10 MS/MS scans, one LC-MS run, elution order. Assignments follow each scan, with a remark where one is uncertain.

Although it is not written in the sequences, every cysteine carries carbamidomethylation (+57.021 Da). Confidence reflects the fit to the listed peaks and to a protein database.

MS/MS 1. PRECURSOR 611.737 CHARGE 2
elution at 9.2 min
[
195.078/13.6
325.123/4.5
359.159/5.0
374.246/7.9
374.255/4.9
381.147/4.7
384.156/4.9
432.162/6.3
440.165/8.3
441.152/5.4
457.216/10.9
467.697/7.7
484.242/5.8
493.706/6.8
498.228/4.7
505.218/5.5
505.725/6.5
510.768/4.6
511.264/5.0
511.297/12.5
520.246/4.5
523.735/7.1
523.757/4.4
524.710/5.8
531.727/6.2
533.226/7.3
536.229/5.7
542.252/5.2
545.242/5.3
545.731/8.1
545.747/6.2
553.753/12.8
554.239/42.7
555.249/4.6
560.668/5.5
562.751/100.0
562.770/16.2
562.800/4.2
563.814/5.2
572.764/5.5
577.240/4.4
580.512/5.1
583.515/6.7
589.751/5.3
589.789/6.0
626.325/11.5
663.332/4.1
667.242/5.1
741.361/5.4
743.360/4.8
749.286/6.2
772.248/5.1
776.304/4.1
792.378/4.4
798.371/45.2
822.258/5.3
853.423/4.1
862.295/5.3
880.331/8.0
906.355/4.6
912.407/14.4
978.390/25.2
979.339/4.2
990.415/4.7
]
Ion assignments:
mz,ion
374.246,y3
384.156,b4-98
440.165,b8-98^2+
498.228,y9-18^2+
511.297,y4
562.751,parent-98^2+
626.325,y5
741.361,y6
798.371,y7
912.407,y8
978.390,b9-98
Plausible peptides:
1. [Acetyl]-S[Phospho]TNGDDHQVK	0.55
2. [Acetyl]-ST[Phospho]NGDDHQVK	0.45

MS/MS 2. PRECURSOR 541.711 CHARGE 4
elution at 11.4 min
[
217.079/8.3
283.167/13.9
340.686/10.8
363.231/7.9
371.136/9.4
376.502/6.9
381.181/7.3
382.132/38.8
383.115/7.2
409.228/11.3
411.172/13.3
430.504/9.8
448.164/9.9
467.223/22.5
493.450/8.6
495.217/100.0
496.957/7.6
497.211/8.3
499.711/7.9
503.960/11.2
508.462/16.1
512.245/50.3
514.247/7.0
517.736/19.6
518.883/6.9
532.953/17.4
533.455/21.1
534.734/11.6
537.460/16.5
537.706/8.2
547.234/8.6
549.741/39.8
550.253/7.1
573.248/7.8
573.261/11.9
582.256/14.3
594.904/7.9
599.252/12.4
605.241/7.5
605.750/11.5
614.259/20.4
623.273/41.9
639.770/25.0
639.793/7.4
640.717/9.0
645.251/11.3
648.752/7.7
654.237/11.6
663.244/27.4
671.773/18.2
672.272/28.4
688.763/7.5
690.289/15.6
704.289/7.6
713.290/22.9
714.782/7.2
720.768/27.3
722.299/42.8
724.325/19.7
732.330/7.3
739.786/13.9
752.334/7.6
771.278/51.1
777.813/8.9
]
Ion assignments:
mz,ion
217.079,TD internal
283.167,y4^2+
382.132,b3
409.228,y3
411.172,b7-18^2+
467.223,a4
495.217,b4
537.460,parent-17^4+
537.706,parent-17^4+ M+1
549.741,y9-98^2+
594.904,y14^3+
614.259,y10-98^2+
623.273,b5
654.237,y10-18^2+
663.244,y10^2+
671.773,y11-98^2+
672.272,y11-98^2+ M+1
688.763,y11-64^2+
720.768,y11^2+
722.299,y12-98^2+
724.325,b6
771.278,y12^2+
Plausible peptides:
1. HEDLQTDESS[Phospho]M[Oxidation]DDRHPR	0.55
2. HEDLQTDES[Phospho]SM[Oxidation]DDRHPR	0.45

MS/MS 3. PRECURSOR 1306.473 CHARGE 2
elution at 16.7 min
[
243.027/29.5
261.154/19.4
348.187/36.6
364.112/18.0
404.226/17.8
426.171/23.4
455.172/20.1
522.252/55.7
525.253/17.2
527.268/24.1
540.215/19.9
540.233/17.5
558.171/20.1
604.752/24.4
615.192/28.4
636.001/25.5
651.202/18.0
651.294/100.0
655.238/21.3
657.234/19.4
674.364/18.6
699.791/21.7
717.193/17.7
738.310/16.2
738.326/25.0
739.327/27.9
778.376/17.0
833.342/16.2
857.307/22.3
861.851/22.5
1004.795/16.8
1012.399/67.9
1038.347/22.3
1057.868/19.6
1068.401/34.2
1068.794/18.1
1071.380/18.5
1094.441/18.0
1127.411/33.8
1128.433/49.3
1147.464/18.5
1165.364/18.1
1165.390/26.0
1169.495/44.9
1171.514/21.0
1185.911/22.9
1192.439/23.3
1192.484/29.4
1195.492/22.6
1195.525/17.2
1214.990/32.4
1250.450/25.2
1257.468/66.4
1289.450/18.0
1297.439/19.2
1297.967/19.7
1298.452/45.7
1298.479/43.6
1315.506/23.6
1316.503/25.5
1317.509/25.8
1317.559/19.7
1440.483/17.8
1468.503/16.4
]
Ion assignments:
mz,ion
261.154,y3
348.187,y4
522.252,y6
540.215,b8-98
651.294,y7
655.238,b9-98
738.326,y8
857.307,b11-98
1012.399,y10
1071.380,y20^2+
1165.390,b13-17
1257.468,parent-98^2+
1297.439,b14
1297.967,parent-17^2+
1298.479,y13-17
1315.506,y13
1316.503,y13 M+1
1317.509,y13 M+2
1468.503,b16-17
Plausible peptides:
1. GGGAGGNS[Phospho]DSDNLDSTDCNSESSSGGK	0.55
2. GGGAGGNSDS[Phospho]DNLDSTDCNSESSSGGK	0.30

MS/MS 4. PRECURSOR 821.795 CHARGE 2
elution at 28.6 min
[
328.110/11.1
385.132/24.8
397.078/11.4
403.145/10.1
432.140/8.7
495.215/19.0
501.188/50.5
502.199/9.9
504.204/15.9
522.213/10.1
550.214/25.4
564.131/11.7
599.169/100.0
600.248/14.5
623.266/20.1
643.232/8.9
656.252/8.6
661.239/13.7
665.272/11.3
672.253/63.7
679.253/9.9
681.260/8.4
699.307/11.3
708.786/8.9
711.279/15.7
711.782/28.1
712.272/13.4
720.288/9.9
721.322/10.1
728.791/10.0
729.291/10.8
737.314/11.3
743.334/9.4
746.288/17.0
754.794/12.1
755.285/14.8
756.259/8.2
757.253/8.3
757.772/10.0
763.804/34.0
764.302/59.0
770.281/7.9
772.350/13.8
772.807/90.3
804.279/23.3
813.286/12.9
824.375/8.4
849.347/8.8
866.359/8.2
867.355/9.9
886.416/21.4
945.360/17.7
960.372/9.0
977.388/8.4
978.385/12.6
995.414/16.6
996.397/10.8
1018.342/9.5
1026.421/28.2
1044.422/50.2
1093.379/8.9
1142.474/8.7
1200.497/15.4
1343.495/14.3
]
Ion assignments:
mz,ion
328.110,b3-18
385.132,b4-18
397.078,y3-18
403.145,b4
495.215,EEHV internal
501.188,y5-98
550.214,b5
599.169,y5
600.248,y11-98^2+
661.239,b6-18
679.253,b6
720.288,b13-18^2+
729.291,b13^2+
737.314,y7-98
772.807,parent-98^2+
813.286,parent-17^2+
866.359,y8-98
945.360,b8
995.414,y9-98
1026.421,b9-18
1044.422,b9
1093.379,y9
1142.474,y10-98
Plausible peptides:
1. ESEGFEEHVPSDNS[Phospho]	0.60
2. ESEGFEEHVPS[Phospho]DNS	0.40

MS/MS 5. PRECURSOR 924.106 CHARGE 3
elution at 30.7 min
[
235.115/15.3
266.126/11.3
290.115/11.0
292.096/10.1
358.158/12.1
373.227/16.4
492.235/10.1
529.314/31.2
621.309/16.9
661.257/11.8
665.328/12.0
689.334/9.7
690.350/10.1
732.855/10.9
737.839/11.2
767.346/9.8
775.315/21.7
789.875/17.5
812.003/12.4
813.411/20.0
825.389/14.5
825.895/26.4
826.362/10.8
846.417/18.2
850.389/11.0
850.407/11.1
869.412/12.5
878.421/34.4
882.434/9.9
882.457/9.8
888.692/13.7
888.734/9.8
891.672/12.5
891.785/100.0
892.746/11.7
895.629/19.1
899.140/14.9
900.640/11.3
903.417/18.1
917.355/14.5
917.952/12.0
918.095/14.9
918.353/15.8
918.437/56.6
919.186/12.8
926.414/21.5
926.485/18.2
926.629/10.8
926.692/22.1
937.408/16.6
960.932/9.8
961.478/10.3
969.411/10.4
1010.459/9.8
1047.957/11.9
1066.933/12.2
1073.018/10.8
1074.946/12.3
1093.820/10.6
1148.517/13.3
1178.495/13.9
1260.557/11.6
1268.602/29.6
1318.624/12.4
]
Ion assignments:
mz,ion
235.115,b2
492.235,b10^2+
529.314,y5
689.334,b14^2+
732.855,b15^2+
789.875,b16^2+
825.389,b17^2+
825.895,b17^2+ M+1
850.389,y8
878.421,y27^3+
918.095,parent-18^3+
918.437,parent-17^3+
937.408,y9
1268.602,y26^2+
Plausible peptides:
1. HPGAHQGNLASGLHSNAIASPGS[Phospho]PSLGR	0.70
2. HPGAHQGNLASGLHSNAIAS[Phospho]PGSPSLGR	0.20

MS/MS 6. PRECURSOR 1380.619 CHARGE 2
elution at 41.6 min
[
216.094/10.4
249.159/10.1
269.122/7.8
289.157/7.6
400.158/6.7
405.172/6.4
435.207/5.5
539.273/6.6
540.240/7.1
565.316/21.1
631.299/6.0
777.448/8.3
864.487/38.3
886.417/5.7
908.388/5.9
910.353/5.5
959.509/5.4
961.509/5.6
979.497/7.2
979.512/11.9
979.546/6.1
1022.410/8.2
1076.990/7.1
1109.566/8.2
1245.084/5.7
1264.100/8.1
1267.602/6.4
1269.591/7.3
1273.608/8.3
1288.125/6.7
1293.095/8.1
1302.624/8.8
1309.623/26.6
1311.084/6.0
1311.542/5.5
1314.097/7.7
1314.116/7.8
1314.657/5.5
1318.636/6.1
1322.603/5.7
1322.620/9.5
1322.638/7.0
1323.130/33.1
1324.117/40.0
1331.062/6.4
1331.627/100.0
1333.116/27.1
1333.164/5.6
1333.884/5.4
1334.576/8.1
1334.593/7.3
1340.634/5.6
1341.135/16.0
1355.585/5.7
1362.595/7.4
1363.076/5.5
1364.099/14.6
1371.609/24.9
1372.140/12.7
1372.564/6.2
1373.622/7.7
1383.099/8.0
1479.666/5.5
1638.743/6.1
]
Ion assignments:
mz,ion
269.122,b2-17
289.157,y2
435.207,y3-17
565.316,y4
777.448,y6
864.487,y7
961.509,y8-18
979.512,y8
1331.627,parent-98^2+
1371.609,parent-18^2+
Plausible peptides:
1. ERPT[Phospho]PSLNNNCTTSEDSLVLYNR	0.20
2. ERPTPS[Phospho]LNNNCTTSEDSLVLYNR	0.15
3. ERPTPSLNNNCTTS[Phospho]EDSLVLYNR	0.15
4. ERPTPSLNNNCT[Phospho]TSEDSLVLYNR	0.05

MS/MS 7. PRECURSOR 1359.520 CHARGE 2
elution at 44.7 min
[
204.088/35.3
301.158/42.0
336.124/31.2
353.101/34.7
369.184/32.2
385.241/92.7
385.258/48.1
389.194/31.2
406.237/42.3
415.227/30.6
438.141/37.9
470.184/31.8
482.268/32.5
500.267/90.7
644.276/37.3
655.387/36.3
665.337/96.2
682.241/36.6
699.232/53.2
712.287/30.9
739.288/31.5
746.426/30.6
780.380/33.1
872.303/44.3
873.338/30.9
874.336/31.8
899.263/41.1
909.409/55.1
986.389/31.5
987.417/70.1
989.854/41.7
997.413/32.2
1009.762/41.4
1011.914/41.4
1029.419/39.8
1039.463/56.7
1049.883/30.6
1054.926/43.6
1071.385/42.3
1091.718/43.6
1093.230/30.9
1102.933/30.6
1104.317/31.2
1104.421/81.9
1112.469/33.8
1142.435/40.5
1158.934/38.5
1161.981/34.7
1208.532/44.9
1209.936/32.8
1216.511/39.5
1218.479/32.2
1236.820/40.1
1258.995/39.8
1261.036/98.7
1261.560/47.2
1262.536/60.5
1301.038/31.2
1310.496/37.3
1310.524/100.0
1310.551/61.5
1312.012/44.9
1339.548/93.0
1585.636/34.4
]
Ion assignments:
mz,ion
873.338,y7
874.336,y7 M+1
1102.933,y20-17^2+
1158.934,b22-98^2+
1216.511,y22-18^2+
1310.524,parent-98^2+
Plausible peptides:
1. S[Phospho]TVEEDNDSGGFDALDLDDDSHER	0.60

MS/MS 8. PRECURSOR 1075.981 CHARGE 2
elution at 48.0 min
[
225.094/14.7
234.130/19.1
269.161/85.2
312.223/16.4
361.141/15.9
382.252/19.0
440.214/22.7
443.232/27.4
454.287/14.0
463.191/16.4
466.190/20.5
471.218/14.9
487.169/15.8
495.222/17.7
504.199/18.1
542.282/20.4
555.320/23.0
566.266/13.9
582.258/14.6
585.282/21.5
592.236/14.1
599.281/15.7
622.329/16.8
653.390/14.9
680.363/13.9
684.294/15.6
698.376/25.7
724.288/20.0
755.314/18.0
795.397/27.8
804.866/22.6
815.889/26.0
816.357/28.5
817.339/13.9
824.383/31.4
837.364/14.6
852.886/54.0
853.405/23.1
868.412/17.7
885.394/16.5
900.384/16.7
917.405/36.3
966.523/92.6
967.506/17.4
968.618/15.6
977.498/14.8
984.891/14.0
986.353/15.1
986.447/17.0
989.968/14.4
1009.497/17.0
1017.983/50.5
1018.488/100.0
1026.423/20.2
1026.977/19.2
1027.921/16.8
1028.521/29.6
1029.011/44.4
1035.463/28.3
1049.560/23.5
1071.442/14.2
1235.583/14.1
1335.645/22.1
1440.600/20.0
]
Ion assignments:
mz,ion
269.161,y2
382.252,y3
487.169,b6-17
504.199,b6
653.390,y6
816.357,b9
824.383,y15^2+
852.886,y16^2+
900.384,b10-17
917.405,b10
966.523,y9
1026.977,parent-98^2+
1049.560,y10-98
1335.645,y12
Plausible peptides:
1. GSSSQGPSQTST[Phospho]PTDVTAIHL	0.75
2. GSSSQGPSQTS[Phospho]TPTDVTAIHL	0.10

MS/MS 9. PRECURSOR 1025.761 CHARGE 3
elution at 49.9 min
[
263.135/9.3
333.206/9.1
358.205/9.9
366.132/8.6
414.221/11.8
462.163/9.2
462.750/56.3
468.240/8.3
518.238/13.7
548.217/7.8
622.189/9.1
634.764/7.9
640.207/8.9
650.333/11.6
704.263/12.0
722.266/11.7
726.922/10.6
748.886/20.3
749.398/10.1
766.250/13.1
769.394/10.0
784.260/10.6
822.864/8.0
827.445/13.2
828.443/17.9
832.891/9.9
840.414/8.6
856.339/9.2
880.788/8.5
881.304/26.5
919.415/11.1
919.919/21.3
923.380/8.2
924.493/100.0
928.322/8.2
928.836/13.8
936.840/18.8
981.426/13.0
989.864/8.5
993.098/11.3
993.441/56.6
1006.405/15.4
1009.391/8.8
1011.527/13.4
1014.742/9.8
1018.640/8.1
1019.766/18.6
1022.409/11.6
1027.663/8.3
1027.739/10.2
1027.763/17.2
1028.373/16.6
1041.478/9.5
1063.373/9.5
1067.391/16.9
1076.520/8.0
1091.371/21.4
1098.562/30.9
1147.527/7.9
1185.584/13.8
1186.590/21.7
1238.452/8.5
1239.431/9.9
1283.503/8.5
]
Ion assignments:
mz,ion
358.205,y3
414.221,y7^2+
462.163,b5-18
462.750,y8^2+
518.238,y4
622.189,b6-18
640.207,b6
748.886,y14^2+
766.250,b8-18
784.260,b8
827.445,y7
919.415,y17^2+
919.919,y17^2+ M+1
924.493,y8
928.322,b10
993.098,parent-98^3+
1011.527,y9
1019.766,parent-18^3+
1063.373,a11
1091.371,b11
1098.562,y10
1185.584,y11
1238.452,b12
Plausible peptides:
1. SSMSSCGSSGYFSSS[Phospho]PTLSSSPPVLCNPK	0.55
2. SSMSSCGSSGYFSS[Phospho]SPTLSSSPPVLCNPK	0.20
3. SSMSSCGSSGYFS[Phospho]SSPTLSSSPPVLCNPK	0.10

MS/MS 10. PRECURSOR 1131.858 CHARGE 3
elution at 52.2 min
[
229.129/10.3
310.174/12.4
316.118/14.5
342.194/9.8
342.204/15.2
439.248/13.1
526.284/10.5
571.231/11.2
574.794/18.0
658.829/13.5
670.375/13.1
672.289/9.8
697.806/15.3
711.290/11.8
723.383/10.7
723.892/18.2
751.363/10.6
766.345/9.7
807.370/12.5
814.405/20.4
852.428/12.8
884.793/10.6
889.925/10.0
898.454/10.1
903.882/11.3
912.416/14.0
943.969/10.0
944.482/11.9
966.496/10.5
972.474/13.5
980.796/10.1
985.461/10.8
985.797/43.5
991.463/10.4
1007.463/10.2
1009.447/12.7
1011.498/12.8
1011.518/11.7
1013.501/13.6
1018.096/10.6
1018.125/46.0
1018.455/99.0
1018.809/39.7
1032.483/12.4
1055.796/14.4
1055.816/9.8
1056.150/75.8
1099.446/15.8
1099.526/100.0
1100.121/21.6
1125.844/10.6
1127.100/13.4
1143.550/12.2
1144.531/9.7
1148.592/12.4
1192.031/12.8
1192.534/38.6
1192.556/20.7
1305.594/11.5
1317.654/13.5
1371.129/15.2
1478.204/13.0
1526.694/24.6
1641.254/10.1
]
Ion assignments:
mz,ion
342.204,b3
439.248,b4
526.284,b5
571.231,PSEEQ internal
574.794,y10^2+
658.829,y12^2+
766.345,y6
912.416,b8
943.969,y17^2+
972.474,y18^2+
1011.498,b9
1018.125,y28^3+
1018.455,y28^3+ M+1
1055.816,y29^3+
1099.526,y21-98^2+
1125.844,parent-18^3+
1148.592,y10
1192.031,y22^2+
1192.556,y23-98^2+
1305.594,y24^2+
1526.694,y28^2+
Plausible peptides:
1. VELPSEEQVSGS[Phospho]QGPSEEKPAPLATEVFDEK	0.80
2. VELPSEEQVS[Phospho]GSQGPSEEKPAPLATEVFDEK	0.05

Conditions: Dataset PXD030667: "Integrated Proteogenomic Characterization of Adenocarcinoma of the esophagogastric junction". Species: Homo sapiens. The digest was prepared with trypsin. The experiment used autoflex as its mass spectrometer.